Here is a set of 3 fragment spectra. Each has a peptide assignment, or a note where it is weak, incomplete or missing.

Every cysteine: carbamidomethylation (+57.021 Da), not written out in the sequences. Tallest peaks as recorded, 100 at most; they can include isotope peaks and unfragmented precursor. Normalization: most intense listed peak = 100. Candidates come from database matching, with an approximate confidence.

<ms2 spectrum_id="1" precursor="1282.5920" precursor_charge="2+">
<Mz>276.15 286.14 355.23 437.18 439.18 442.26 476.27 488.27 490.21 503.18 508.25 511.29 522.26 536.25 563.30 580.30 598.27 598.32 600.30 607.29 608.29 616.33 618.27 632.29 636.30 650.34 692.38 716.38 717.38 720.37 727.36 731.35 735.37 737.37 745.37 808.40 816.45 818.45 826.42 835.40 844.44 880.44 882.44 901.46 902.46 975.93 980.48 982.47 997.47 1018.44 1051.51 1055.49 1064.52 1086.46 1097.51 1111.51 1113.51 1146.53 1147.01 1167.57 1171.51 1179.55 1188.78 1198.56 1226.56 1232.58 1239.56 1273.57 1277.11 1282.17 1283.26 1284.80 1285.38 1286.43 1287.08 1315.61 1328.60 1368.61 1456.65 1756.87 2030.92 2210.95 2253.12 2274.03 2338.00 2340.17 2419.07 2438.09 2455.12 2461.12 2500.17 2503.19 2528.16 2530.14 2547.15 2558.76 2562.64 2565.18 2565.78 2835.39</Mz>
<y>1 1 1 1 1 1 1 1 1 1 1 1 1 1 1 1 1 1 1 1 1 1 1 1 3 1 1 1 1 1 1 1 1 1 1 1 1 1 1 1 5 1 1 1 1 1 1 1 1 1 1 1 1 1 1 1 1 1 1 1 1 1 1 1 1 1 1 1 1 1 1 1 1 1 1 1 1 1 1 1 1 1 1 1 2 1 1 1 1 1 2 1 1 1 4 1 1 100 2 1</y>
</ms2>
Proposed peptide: ILQSSSEVGYDAM(+15.99)LGDFVNM(+15.99)VEK (confidence 60%)
Precursor neutral mass: 2563.169 Da
Fragment annotation: 276.15 is y2 | 522.26 is y4 | 636.30 is y5 | 735.37 is y6 | 882.44 is y7 | 997.47 is y8 | 1167.57 is y10 | 1018.44 is y18 2+ | 2338.00 is y21 | 355.23 is b3 | 442.26 is b4 | 616.33 is b6 | 745.37 is b7 | 844.44 is b8 | 901.46 is b9 | 1064.52 is b10 | 1179.55 is b11 | 1368.61 is y12-NH3 | 2274.03 is y21-CH4SO | 511.29 is b5-H2O | 598.32 is b6-H2O | 727.36 is b7-H2O | 826.42 is b8-H2O | 1232.58 is b12-H2O | 816.45 is a8 | 1273.57 is prec-H2O 2+

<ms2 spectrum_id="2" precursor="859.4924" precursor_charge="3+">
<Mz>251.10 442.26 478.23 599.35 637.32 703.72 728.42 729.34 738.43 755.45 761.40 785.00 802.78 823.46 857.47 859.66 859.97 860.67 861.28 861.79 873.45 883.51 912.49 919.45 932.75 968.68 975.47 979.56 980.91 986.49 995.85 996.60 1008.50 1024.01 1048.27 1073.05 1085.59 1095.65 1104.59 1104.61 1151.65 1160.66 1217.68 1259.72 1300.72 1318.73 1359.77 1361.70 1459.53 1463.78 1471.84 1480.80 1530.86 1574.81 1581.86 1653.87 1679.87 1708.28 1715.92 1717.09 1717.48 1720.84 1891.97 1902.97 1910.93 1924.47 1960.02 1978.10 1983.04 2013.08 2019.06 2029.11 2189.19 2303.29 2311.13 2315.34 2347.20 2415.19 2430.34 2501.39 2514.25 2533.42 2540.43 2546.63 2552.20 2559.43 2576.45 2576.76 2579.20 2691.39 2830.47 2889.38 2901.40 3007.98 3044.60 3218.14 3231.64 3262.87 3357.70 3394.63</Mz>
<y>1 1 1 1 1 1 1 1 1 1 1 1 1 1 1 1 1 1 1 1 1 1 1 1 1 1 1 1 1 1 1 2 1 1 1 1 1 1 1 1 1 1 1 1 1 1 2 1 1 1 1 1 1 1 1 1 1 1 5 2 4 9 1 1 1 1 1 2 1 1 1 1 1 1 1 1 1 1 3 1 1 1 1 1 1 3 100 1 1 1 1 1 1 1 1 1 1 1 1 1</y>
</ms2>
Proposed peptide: GSIESLRTFLLTYVLQRPNLQK (confidence 60%)
Precursor neutral mass: 2575.455 Da
Fragment annotation: 599.35 is y5 | 755.45 is y6 | 883.51 is y7 | 442.26 is y7 2+ | 996.60 is y8 | 1359.77 is y11 | 1104.61 is b10 | 1217.68 is b11 | 1318.73 is b12 | 1978.10 is b17 | 2189.19 is b19 | 1151.65 is b20 2+ | 2430.34 is b21 | 738.43 is y6-NH3 | 979.56 is y8-NH3 | 728.42 is y12-NH3 2+ | 1300.72 is b12-H2O | 1463.78 is b13-H2O | 2576.45 is prec

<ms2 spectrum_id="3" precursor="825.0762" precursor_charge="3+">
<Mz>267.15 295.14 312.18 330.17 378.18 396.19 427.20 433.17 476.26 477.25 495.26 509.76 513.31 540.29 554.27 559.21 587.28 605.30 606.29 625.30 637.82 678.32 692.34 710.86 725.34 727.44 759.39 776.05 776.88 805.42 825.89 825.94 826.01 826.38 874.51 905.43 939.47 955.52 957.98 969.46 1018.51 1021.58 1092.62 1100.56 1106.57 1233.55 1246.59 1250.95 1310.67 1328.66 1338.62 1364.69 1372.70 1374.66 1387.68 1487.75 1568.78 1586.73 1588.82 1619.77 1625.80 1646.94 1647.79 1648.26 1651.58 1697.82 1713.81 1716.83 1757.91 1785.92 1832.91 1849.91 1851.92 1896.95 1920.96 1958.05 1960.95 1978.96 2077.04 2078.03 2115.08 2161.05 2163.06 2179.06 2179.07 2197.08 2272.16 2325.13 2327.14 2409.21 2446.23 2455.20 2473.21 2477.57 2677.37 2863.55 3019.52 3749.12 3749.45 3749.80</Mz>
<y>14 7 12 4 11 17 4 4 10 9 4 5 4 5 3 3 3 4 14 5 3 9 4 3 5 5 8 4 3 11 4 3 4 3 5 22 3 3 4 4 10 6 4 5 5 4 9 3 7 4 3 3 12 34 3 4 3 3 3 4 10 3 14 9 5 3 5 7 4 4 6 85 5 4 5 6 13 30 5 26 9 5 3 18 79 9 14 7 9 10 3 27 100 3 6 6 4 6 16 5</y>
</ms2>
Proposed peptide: FFTVEPQHIPCVLM(+15.99)AFLDHR (confidence 99%)
Modified residues: oxidation on M14 | Molecular formula: C114H169N29O29S2 | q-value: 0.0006 | Protein: Exportin-T (Xpot, Q9CRT8) | Precursor neutral mass: 2472.207 Da | Order not fixed by the main ion series: P6-H8, P10-V12, M14-F16, H19-R20
Fragment annotation: 312.18 is y2 | 427.20 is y3 | 540.29 is y4 | 905.43 is y7 | 1018.51 is y8 | 509.76 is y8 2+ | 1374.66 is y11 | 1487.75 is y12 | 1849.91 is y15 | 1978.96 is y16 | 2078.03 is y17 | 2179.07 is y18 | 776.05 is y19 3+ | 295.14 is b2 | 396.19 is b3 | 495.26 is b4 | 1568.78 is b13 | 1100.56 is y9-NH3 | 1310.67 is y11-CH4SO | 1785.92 is y15-CH4SO | 1832.91 is y15-NH3 | 1960.95 is y16-H2O | 2115.08 is y18-CH4SO | 2161.05 is y18-H2O | 378.18 is b3-H2O | 477.25 is b4-H2O | 606.29 is b5-H2O | 1338.62 is b11-H2O | 1697.82 is b14-H2O | 267.15 is a2 | 2473.21 is prec | 330.17 is int(TVE) | 476.26 is int(PQHI)

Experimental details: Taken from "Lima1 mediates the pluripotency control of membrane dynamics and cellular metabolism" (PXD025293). The sample analysed here came from Mus musculus. The protease used was trypsin. Source instrument: timsTOF Pro. These are deconvoluted peaks, so an ion of higher charge, the precursor included, can appear at its 1+ m/z.